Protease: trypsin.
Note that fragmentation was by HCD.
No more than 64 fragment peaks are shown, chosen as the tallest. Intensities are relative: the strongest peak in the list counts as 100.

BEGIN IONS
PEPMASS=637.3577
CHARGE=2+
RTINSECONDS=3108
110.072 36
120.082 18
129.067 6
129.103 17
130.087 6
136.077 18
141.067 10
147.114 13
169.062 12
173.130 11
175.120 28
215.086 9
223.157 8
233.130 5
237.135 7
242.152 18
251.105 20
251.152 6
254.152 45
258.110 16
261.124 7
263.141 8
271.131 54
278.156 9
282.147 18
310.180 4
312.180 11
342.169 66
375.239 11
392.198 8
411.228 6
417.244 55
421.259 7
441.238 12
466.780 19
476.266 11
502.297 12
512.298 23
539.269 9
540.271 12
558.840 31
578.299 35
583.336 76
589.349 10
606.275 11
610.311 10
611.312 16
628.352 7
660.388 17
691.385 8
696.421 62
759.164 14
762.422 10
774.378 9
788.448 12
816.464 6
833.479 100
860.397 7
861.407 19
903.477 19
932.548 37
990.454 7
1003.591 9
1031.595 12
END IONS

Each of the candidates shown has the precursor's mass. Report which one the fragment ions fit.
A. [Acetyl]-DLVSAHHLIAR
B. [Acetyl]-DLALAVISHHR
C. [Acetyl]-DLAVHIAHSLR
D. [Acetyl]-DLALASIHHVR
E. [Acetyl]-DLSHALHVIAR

Best fit: C
Series b and y, matched ions: 5 for A, 9 for B, 18 for C, 8 for D and 5 for E.

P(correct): 99%
Annotated peaks: 110.072 [immonium H], 175.120 [y1+], 223.157 [int(HI-CO)], 237.135 [int(VH)], 251.152 [int(HI)], 271.131 [b2+], 342.169 [b3+], 375.239 [y3+], 417.244 [y7++], 421.259 [int(LAVH)], 441.238 [b4+], 466.780 [y8++], 502.297 [y9++], 512.298 [y4+], 558.840 [y10++], 578.299 [b5+], 583.336 [y5+], 628.352 [p-H2O++], 691.385 [b6+], 696.421 [y6+], 762.422 [b7+], 833.479 [y7+], 932.548 [y8+], 1003.591 [y9+]